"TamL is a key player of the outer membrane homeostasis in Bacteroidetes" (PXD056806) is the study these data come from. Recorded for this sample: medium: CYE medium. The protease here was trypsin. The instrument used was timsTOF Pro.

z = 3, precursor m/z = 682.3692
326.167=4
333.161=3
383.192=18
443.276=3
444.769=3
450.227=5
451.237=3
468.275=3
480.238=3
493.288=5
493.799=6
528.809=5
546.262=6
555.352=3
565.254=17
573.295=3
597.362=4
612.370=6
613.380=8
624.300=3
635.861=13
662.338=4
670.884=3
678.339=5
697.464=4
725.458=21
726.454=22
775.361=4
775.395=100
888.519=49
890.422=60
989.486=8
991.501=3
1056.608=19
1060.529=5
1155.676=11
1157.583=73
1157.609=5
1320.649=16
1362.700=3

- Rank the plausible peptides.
  KIAELGIYPAVDPLDSTSR - 0.99

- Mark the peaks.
  450.23 is y4 | 565.25 is y5 | 678.34 is y6 | 775.40 is y7 | 890.42 is y8 | 989.49 is y9 | 1060.53 is y10 | 1157.58 is y11 | 1320.65 is y12 | 555.35 is b5 | 612.37 is b6 | 725.46 is b7 | 888.52 is b8 | 444.77 is b8++ | 493.29 is b9++ | 1056.61 is b10 | 528.81 is b10++ | 1155.68 is b11 | 635.86 is b12++ | 697.46 is a7 | 383.19 is int. PAVD

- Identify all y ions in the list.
  y4, y5, y6, y7, y8, y9, y10, y11 and y12.

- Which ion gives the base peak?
  You are looking at y7 at m/z 775.395, which corresponds to the last 7 residues (PLDSTSR), charge 1+.

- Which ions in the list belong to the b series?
  b5, b6, b7, b8, b9, b10, b11 and b12.